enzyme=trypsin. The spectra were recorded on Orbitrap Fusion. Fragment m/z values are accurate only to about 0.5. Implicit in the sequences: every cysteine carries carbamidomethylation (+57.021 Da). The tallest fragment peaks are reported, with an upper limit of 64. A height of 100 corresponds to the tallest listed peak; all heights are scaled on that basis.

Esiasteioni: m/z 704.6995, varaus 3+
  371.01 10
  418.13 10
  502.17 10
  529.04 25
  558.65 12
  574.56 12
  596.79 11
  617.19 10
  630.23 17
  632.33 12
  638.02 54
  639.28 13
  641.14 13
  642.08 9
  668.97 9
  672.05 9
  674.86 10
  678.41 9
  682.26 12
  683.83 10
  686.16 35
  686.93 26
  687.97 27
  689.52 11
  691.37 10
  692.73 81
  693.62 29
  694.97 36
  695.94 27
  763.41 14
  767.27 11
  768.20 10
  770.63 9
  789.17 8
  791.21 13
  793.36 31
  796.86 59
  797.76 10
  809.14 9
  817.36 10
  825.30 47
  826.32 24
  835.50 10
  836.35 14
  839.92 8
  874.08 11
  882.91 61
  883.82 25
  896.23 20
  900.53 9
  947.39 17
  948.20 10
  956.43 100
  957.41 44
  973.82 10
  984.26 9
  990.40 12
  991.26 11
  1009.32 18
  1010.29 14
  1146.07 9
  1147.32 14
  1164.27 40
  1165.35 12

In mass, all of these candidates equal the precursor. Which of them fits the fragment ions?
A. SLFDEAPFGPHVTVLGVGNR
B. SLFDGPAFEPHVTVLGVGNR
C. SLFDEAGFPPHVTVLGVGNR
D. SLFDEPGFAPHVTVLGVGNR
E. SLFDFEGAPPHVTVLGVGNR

Candidate B: SLFDGPAFEPHVTVLGVGNR.

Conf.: 99%
Ions assigned:
  502.17 y5 or b5-H2O
  617.19 b6
  638.02 y18 3+
  639.28 y12 2+
  796.86 y15 2+
  817.36 b8-H2O
  825.30 y16 2+
  835.50 b8
  882.91 y17 2+
  956.43 y18 2+